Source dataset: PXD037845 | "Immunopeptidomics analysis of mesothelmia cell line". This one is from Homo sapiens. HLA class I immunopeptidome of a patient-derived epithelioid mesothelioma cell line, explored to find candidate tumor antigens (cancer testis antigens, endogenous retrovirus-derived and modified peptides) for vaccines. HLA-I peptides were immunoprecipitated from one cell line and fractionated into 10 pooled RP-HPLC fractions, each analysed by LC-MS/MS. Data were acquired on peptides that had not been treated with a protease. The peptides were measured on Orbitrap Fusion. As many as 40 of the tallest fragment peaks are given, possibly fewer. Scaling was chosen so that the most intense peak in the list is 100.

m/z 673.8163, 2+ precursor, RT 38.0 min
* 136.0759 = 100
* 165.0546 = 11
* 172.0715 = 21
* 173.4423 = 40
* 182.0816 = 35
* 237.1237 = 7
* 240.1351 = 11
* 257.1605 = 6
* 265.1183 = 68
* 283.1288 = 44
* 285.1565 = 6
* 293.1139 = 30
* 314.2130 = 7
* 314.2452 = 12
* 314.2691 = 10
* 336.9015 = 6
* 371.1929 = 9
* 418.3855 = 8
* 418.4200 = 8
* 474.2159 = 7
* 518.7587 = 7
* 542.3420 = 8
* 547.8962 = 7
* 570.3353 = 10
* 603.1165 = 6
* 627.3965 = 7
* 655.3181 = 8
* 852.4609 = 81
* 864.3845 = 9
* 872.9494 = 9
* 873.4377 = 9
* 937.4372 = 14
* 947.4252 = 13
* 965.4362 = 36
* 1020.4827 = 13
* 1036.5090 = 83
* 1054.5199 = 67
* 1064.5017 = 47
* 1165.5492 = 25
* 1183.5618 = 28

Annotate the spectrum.
182.0816 y1; 283.1288 y2; 852.4609 y7; 1054.5199 y9; 1183.5618 y10; 293.1139 b2; 864.3845 b7; 965.4362 b8; 1064.5017 b9; 1165.5492 b10; 1036.5090 y9-18; 518.7587 y9-18^2; 947.4252 b8-18; 474.2159 b8-18^2; 265.1183 a2; 937.4372 a8; 136.0759 imm Y

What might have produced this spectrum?
1. YESDVRNTVTY (99%)